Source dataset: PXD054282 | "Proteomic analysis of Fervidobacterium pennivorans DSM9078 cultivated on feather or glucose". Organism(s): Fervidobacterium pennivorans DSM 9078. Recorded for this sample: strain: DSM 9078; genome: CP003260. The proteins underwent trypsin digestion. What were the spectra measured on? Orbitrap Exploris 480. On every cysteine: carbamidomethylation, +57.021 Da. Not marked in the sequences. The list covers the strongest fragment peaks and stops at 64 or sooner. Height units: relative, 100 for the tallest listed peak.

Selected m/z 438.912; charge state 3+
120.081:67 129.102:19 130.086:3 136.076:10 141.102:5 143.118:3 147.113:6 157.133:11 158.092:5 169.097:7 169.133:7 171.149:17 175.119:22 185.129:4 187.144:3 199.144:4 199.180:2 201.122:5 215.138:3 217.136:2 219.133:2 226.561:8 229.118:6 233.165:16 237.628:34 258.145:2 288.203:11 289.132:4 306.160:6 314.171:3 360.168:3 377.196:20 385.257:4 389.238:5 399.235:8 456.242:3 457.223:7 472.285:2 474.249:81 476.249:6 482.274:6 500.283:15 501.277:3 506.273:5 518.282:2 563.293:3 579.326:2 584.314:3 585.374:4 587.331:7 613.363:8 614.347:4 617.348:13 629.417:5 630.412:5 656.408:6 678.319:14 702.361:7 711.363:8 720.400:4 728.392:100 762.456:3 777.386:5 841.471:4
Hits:
* RLETLDIPAMR: 99%
PTMs: none | Monoisotopic mass: 1313.7126 Da | Explained intensity: 56% | Cleavages seen: 8 of 10 | Taxon: Fervidobacterium pennivorans | Neutral mass: 1313.714 Da | Residues whose order the peaks leave open: R1-E3
Peaks accounted for: 141.102 = internal PA-CO | 158.092 = y1-NH3 | 169.097 = internal PA | 175.119 = y1 | 187.144 = internal TL-CO | 215.138 = internal TL | 229.118 = y4-NH3^2 | 237.628 = y4^2 | 289.132 = y2-NH3 | 306.160 = y2 | 360.168 = y3-NH3 | 377.196 = y3 | 399.235 = b3 | 456.242 = y4-H2O | 457.223 = y4-NH3 | 472.285 = a4 | 474.249 = y4 | 482.274 = b4-H2O | 500.283 = b4 | 585.374 = a5 | 587.331 = y5 | 613.363 = b5 | 702.361 = y6 | 711.363 = b6-NH3 | 728.392 = b6 | 841.471 = b7